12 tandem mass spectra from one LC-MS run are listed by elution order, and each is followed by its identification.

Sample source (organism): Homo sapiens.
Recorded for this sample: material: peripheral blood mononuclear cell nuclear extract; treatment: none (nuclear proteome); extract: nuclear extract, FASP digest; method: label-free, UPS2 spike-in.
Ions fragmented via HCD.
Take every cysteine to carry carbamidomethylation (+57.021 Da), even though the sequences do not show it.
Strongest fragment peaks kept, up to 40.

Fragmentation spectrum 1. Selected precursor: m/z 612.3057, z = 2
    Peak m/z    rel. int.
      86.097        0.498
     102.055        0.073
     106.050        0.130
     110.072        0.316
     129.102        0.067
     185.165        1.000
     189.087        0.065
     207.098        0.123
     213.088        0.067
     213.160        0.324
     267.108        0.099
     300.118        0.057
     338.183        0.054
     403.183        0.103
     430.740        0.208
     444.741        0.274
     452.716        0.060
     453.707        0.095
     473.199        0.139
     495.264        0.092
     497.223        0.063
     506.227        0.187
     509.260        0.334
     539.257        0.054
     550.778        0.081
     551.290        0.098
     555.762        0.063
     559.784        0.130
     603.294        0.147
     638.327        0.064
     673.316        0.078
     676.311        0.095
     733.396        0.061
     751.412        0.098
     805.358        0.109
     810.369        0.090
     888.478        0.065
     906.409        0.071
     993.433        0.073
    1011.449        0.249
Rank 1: LVSNHSLHETS [99%]
Precursor mass error: +2.1 ppm | Measured neutral mass: 1222.597 Da | Order not fixed by the main ion series: S3-N4
Annotation: {"immonium L/I": 86.097, "immonium E": 102.055, "y1": 106.050, "immonium H": 110.072, "a2": 185.165, "y2-H2O": 189.087, "y2": 207.098, "b2": 213.160, "internal-HE": 267.108, "internal-HSL": 338.183, "b8 2+": 444.741, "y8-H2O 2+": 453.707, "y4": 473.199, "y9-H2O 2+": 497.223, "y9 2+": 506.227, "b9 2+": 509.260, "b10-H2O 2+": 550.778, "b5": 551.290, "y10 2+": 555.762, "b10 2+": 559.784, "precursor-H2O 2+": 603.294, "b6": 638.327, "y6": 673.316, "b7-H2O": 733.396, "b7": 751.412, "y7": 810.369, "b8": 888.478, "y8-H2O": 906.409, "y9-H2O": 993.433, "y9": 1011.449}

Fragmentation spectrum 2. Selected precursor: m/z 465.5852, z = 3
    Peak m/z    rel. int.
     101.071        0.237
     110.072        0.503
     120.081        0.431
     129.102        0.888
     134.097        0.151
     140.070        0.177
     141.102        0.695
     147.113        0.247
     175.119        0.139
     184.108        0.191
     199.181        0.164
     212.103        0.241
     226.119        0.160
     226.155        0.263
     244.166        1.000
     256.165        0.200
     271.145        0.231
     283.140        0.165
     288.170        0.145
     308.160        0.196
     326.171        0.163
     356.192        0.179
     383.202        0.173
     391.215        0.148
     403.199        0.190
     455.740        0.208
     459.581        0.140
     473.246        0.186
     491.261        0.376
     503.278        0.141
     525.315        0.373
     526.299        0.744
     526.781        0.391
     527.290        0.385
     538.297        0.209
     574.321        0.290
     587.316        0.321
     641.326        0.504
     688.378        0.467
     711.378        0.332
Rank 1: QTIAAAQHAASTPK [99%]
Precursor mass error: +1.7 ppm | Measured neutral mass: 1393.734 Da | Order not fixed by the main ion series: Q1-I3, A6-Q7, A10-T12
Annotation: {"a1": 101.071, "immonium H": 110.072, "y1-H2O": 129.102, "y1": 147.113, "b2-H2O": 212.103, "y2-H2O": 226.155, "y2": 244.166, "internal-IAA": 256.165, "b3-NH3": 326.171, "y7 2+": 356.192, "y9 2+": 455.740, "precursor-H2O 3+": 459.581, "b10-H2O 2+": 473.246, "y10 2+": 491.261, "y5": 503.278, "y11 2+": 526.781, "b6-H2O": 538.297, "y6": 574.321, "y7": 711.378}

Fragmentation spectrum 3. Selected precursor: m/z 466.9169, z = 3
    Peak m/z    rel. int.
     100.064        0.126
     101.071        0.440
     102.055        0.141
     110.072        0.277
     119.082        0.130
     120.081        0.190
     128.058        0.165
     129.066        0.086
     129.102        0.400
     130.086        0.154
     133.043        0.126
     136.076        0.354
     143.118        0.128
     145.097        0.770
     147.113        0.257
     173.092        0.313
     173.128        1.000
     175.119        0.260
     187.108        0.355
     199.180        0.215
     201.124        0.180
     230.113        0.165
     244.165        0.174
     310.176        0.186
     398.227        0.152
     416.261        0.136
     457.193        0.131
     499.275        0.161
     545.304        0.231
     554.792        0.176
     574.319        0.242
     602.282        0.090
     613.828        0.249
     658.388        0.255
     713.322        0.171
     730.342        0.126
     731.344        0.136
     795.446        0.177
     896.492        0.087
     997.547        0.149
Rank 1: TATQTTHLELQR [99%]
Precursor mass error: +1.8 ppm | Measured neutral mass: 1397.729 Da | Order not fixed by the main ion series: T1-A2, T3-Q4, L10-Q11
Annotation: {"immonium Q": 101.071, "immonium E": 102.055, "immonium H": 110.072, "a2": 145.097, "b2": 173.092, "y1": 175.119, "y6 2+": 398.227, "y3": 416.261, "y8 2+": 499.275, "y4": 545.304, "y9-NH3 2+": 554.792, "y10 2+": 613.828, "y5": 658.388, "y6": 795.446, "y7": 896.492, "y8": 997.547}

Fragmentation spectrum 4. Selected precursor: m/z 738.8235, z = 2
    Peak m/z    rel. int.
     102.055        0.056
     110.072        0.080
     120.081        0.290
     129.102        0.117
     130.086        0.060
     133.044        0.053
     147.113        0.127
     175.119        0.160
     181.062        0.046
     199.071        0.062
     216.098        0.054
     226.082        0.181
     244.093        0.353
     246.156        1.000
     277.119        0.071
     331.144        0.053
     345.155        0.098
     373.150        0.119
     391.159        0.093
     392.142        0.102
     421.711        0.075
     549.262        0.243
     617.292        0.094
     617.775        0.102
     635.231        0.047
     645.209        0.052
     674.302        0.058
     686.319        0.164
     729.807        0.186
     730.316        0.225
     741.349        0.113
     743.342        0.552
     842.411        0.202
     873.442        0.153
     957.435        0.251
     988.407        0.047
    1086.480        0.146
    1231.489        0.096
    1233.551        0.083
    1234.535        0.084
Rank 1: ENFEDVGHSTDAR [99%]
Precursor mass error: +3.2 ppm | Measured neutral mass: 1475.632 Da | Order not fixed by the main ion series: S9-D11
Annotation: {"a1": 102.055, "immonium H": 110.072, "immonium F": 120.081, "y1": 175.119, "a2": 216.098, "b2-H2O": 226.082, "b2": 244.093, "y2": 246.156, "internal-FE": 277.119, "b3-H2O": 373.150, "b3": 391.159, "internal-FED": 392.142, "y8 2+": 421.711, "y5": 549.262, "b5": 635.231, "y12 2+": 674.302, "y6": 686.319, "precursor-H2O 2+": 729.807, "y7": 743.342, "y8": 842.411, "y9": 957.435, "y10": 1086.480, "b11": 1231.489, "y11": 1233.551}

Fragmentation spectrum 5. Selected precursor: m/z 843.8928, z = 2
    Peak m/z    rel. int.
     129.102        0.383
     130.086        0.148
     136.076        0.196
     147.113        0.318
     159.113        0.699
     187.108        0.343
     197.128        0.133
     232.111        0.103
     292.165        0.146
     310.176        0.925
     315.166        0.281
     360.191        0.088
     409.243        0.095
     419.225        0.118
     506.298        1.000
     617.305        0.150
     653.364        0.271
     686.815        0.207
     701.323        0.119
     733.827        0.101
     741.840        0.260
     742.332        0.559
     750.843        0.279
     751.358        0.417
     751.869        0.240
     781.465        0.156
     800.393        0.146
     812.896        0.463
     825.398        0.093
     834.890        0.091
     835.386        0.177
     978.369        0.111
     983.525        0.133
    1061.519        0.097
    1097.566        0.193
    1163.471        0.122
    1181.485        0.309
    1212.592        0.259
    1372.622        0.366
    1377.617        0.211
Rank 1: SVQCDNSDKFPVYK [99%]
Precursor mass error: -0.5 ppm | Measured neutral mass: 1685.771 Da | Order not fixed by the main ion series: S1-V2, S7-D8
Annotation: {"y1-H2O": 129.102, "y1-NH3": 130.086, "immonium Y": 136.076, "y1": 147.113, "a2": 159.113, "b2": 187.108, "internal-PV": 197.128, "y2-H2O": 292.165, "y2": 310.176, "b3": 315.166, "internal-PVY": 360.191, "y3": 409.243, "y4": 506.298, "y5": 653.364, "y11 2+": 686.815, "y12-H2O 2+": 741.840, "y12-NH3 2+": 742.332, "y12 2+": 750.843, "y6": 781.465, "precursor-H2O 2+": 834.890, "precursor-NH3 2+": 835.386, "y8": 983.525, "y9": 1097.566, "b10-H2O": 1163.471, "b10": 1181.485, "y10": 1212.592, "y11": 1372.622, "b12": 1377.617}

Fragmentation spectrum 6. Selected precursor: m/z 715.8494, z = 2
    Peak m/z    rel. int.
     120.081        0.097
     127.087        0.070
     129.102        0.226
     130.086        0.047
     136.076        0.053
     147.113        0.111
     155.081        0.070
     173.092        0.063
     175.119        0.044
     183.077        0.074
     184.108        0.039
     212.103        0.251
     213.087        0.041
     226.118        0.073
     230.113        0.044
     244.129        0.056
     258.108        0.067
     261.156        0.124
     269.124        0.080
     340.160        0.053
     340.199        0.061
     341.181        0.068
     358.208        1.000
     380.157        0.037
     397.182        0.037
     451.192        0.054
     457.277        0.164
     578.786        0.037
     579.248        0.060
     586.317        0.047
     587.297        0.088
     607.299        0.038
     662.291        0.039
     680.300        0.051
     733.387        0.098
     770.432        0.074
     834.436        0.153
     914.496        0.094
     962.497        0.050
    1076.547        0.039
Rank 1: EAGPNQTFEVPNK [99%]
Precursor mass error: +0.3 ppm | Measured neutral mass: 1429.684 Da | Order not fixed by the main ion series: E1-G3, P4-N5
Annotation: {"immonium F": 120.081, "internal-GP-CO": 127.087, "y1-H2O": 129.102, "y1-NH3": 130.086, "y1": 147.113, "internal-GP": 155.081, "a2": 173.092, "b2-H2O": 183.077, "internal-PN-CO": 184.108, "internal-PN": 212.103, "internal-AGP": 226.118, "a3": 230.113, "y2-NH3": 244.129, "b3": 258.108, "y2": 261.156, "internal-GPN": 269.124, "internal-PNQ": 340.160, "y3-H2O": 340.199, "y3-NH3": 341.181, "y3": 358.208, "internal-GPNQ": 397.182, "b5-H2O": 451.192, "y4": 457.277, "y10-NH3 2+": 578.786, "b6-H2O": 579.248, "y5": 586.317, "y10 2+": 587.297, "y11-NH3 2+": 607.299, "b7-H2O": 680.300, "y6": 733.387, "y7": 834.436, "y8": 962.497}

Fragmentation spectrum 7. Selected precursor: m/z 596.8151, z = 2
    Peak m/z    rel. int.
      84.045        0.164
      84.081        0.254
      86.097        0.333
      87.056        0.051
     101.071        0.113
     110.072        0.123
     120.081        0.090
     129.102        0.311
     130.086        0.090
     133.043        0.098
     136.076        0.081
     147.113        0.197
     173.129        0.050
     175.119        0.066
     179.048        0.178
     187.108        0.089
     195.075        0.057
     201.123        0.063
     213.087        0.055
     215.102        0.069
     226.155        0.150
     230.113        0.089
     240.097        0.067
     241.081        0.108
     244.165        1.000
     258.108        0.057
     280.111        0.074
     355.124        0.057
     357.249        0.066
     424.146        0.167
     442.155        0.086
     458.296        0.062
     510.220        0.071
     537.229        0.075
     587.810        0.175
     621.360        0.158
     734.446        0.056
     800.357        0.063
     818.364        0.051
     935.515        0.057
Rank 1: QENSLYTIPK [99%]
Precursor mass error: +1.8 ppm | Measured neutral mass: 1191.616 Da | Order not fixed by the main ion series: Q1-E2, N3-S4
Annotation: {"immonium E-H2O": 84.045, "immonium K-NH3": 84.081, "immonium L/I": 86.097, "immonium N": 87.056, "a1": 101.071, "y1-H2O": 129.102, "y1-NH3": 130.086, "immonium Y": 136.076, "y1": 147.113, "internal-SL-CO": 173.129, "internal-SL": 201.123, "y2-H2O": 226.155, "a2": 230.113, "b2-H2O": 240.097, "b2-NH3": 241.081, "y2": 244.165, "b2": 258.108, "b3-NH3": 355.124, "y3": 357.249, "b4-NH3": 442.155, "y4": 458.296, "precursor-H2O 2+": 587.810, "y5": 621.360, "y6": 734.446, "b7-H2O": 818.364, "y8": 935.515}

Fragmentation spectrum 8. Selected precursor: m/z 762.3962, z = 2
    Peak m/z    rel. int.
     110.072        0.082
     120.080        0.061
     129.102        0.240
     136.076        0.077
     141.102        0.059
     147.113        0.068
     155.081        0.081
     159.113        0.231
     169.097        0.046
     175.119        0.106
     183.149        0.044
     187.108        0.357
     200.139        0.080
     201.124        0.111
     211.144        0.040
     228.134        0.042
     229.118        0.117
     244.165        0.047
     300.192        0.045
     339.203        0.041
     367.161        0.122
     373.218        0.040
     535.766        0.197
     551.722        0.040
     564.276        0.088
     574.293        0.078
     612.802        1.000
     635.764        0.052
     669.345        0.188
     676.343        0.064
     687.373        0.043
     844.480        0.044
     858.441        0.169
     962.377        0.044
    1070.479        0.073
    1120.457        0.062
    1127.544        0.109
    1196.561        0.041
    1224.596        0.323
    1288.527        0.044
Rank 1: SVLPGPDGNINSPTR [99%]
Precursor mass error: +2.5 ppm | Measured neutral mass: 1522.778 Da | Order not fixed by the main ion series: S1-V2, P6-D7, G8-N9, N11-S12, P13-T14
Annotation: {"internal-PG": 155.081, "a2": 159.113, "b2-H2O": 169.097, "y1": 175.119, "internal-LP-CO": 183.149, "b2": 187.108, "internal-NI-CO": 200.139, "internal-LP": 211.144, "internal-NI": 228.134, "b3": 300.192, "internal-PGPD": 367.161, "y3": 373.218, "y10 2+": 535.766, "y11 2+": 564.276, "y5": 574.293, "y12 2+": 612.802, "y13 2+": 669.345, "y6": 687.373, "y8": 858.441, "y11": 1127.544, "y12": 1224.596}

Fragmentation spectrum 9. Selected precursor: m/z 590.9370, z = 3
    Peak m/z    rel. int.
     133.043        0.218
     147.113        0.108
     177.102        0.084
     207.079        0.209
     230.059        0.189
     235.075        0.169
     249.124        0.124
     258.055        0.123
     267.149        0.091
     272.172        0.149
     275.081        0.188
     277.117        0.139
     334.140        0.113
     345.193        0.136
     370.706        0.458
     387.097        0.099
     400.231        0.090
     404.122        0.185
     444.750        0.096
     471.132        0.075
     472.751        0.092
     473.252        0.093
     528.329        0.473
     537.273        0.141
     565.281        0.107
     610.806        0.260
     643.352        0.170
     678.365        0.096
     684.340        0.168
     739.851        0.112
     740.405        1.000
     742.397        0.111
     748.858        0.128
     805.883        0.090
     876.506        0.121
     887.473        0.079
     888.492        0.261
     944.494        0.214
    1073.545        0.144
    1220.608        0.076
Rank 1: CNEFFEGFPDKQPR [99%]
Precursor mass error: +3.4 ppm | Measured neutral mass: 1769.789 Da | Order not fixed by the main ion series: P13-R14
Annotation: {"a1": 133.043, "internal-EF-CO": 249.124, "b2-NH3": 258.055, "y2": 272.172, "b2": 275.081, "internal-EF": 277.117, "internal-FEG": 334.140, "y6 2+": 370.706, "b3-NH3": 387.097, "y3": 400.231, "b3": 404.122, "y8 2+": 472.751, "y8 2+ M+1": 473.252, "y4": 528.329, "y9 2+": 537.273, "y10 2+": 610.806, "y5": 643.352, "y11 2+": 684.340, "y12-H2O 2+": 739.851, "y6": 740.405, "y12 2+": 748.858, "y13 2+": 805.883, "y7": 887.473, "y8": 944.494, "y9": 1073.545, "y10": 1220.608}

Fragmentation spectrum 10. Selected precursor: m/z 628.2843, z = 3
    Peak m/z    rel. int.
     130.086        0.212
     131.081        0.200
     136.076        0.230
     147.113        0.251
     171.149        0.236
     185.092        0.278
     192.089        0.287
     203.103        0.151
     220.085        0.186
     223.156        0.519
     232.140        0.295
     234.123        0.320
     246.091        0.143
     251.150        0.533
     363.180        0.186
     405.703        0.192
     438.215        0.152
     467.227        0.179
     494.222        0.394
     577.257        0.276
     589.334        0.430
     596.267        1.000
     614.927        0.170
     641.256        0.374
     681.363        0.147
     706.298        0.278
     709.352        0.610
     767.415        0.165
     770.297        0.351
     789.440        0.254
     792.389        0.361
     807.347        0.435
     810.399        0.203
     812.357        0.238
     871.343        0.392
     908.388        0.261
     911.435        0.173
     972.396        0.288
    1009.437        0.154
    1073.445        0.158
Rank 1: HISEELTTTTEM(+15.99)MMGR [95%]
Precursor mass error: +2.1 ppm | Measured neutral mass: 1881.831 Da | Order not fixed by the main ion series: H1-I2, S3-E4, G15-R16
Annotation: {"internal-TT-H2O": 185.092, "internal-TT": 203.103, "a2": 223.156, "y2": 232.140, "b2": 251.150, "y3": 363.180, "b7 2+": 405.703, "b4": 467.227, "y4": 494.222, "y5-CH4SO": 577.257, "b5": 596.267, "y5": 641.256, "y6-CH4SO": 706.298, "b6": 709.352, "y6": 770.297, "b7-H2O": 792.389, "y7-CH4SO": 807.347, "b7": 810.399, "y7": 871.343, "y8": 972.396, "y9-CH4SO": 1009.437, "y9": 1073.445}

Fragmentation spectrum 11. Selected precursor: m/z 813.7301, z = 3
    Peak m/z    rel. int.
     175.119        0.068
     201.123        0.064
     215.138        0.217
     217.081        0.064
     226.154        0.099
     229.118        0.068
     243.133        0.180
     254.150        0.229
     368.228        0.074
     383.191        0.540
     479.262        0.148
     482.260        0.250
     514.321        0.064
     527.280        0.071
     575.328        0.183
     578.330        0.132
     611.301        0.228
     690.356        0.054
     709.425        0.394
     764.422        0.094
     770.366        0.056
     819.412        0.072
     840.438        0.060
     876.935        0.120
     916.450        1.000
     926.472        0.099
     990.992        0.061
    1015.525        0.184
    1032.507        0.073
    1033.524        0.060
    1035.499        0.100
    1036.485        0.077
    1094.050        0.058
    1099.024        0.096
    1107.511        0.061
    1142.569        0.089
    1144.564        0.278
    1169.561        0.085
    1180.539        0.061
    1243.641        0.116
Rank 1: LESEEVDLNAGLHGNWTLENAK [90%]
Precursor mass error: -1.2 ppm | Measured neutral mass: 2438.168 Da | Order not fixed by the main ion series: L1-E2, S3-E4, L8-L12, G14-K22
Annotation: {"y2-NH3": 201.123, "a2": 215.138, "b2": 243.133, "y15 2+": 819.412, "y16 2+": 876.935, "y17 2+": 926.472, "y18 2+": 990.992, "y9": 1032.507, "y20 2+": 1099.024, "y10": 1169.561}

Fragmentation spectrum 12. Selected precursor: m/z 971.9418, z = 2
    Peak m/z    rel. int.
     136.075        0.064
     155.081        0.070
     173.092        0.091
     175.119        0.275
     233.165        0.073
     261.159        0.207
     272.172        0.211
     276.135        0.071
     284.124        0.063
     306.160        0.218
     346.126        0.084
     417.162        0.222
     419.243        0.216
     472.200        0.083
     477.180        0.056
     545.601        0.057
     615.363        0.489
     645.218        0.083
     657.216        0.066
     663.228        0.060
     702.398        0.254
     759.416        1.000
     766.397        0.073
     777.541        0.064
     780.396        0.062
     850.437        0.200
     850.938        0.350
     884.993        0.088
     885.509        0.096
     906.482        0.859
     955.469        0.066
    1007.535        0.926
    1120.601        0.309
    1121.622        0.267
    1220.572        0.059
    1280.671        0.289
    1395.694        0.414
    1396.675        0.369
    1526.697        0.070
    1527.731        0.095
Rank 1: ATEDMDCLTFGSPVLMR [99%]
Precursor mass error: +2.9 ppm | Measured neutral mass: 1941.869 Da | Order not fixed by the main ion series: A1-T2, E3-D4, M5-D6, C7-L8, P13-V14
Annotation: {"b2-H2O": 155.081, "b2": 173.092, "y1": 175.119, "b3-H2O": 284.124, "y2": 306.160, "internal-TED": 346.126, "b4": 417.162, "y3": 419.243, "y5": 615.363, "b6-H2O": 645.218, "b6": 663.228, "y6": 702.398, "y7": 759.416, "y8": 906.482, "y9": 1007.535}